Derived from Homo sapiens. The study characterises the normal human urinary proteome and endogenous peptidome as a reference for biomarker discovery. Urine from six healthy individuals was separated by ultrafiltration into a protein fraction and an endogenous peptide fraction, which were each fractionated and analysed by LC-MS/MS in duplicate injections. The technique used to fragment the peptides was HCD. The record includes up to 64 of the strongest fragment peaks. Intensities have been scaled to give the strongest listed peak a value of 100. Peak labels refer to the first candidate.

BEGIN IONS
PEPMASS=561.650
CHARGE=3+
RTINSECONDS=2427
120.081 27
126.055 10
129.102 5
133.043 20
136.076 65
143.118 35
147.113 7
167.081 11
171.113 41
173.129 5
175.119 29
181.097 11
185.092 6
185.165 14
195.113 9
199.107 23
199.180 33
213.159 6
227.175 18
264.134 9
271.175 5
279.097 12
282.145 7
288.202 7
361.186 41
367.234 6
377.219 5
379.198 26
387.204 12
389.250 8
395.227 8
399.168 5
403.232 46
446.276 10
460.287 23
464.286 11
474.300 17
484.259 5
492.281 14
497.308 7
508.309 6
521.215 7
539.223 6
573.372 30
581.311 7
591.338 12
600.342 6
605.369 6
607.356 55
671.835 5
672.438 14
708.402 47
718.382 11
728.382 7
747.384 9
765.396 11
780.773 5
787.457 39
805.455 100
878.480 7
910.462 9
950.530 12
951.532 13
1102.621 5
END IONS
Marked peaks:
mz,ion
175.119,y1
288.202,y2
389.250,y3
460.287,y4
607.356,y5
708.402,y6
805.455,y7
403.232,y7++
1102.621,y10
600.342,y11++
227.175,b2
387.204,b3
484.259,b4
581.311,b5
765.396,b7
878.480,b8
271.175,y2-NH3
591.338,y11-H2O++
747.384,b7-H2O
199.180,a2
167.081,int(PS-H2O)
171.113,int(PT-CO)
181.097,int(PT-H2O)
185.092,int(PS)
195.113,int(PP)
199.107,int(PT)
264.134,int(PPS-H2O)
282.145,int(PPS)
379.198,int(PPPS)
395.227,int(PPSI)
492.281,int(PPPSI)
120.081,Imm-F
133.043,Imm-C(cam)
Candidate peptides:
  IIC(cam)PPPSIPTFATLR | confident, 99%
Elemental formula: C78H127N19O20S
Calculated mass: 1681.9225 Da
Backbone bonds with an ion: 12 of 14
Residues whose order the peaks leave open: P6-S7